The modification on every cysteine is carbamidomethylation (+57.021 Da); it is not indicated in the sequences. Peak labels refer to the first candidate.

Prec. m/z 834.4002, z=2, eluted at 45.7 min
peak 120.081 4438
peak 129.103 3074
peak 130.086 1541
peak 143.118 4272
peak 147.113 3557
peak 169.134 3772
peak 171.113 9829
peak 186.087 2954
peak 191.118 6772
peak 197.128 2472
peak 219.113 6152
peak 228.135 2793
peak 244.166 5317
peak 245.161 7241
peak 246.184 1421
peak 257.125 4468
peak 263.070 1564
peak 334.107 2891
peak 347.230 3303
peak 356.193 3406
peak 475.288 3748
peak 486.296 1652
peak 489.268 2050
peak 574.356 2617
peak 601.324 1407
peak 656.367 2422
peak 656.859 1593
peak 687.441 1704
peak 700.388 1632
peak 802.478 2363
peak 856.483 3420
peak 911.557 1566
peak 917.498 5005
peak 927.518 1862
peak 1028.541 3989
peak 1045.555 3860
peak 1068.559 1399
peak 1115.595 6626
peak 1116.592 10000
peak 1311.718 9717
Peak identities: y1 +K at 147.113, y2 +V at 246.184, y3 +T at 347.230, y4 +Q at 475.288, y5 +V at 574.356, y6 +I at 687.441, y8 +DD at 917.498, y9 +Q at 1045.555, y10 +A at 1116.592, b2 +AF at 219.113, y1-H2O at 129.103, y1-NH3 at 130.086, a2 at 191.118, int VQ at 228.135, int DM[Oxidation] at 263.070, int ADM[Oxidation] at 334.107, F immonium at 120.081
Plausible peptides:
1. AFADM[Oxidation]AQDDIVQTVK (high)
Modifications: oxidation on M5; Monoisotopic mass: 1666.7872 Da; Precursor mass error: -0.8 ppm; Intensity explained: 43%

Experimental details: Digestion was done with trypsin. The peptide ions were fragmented by HCD; the mass spectrometer was Q Exactive Plus.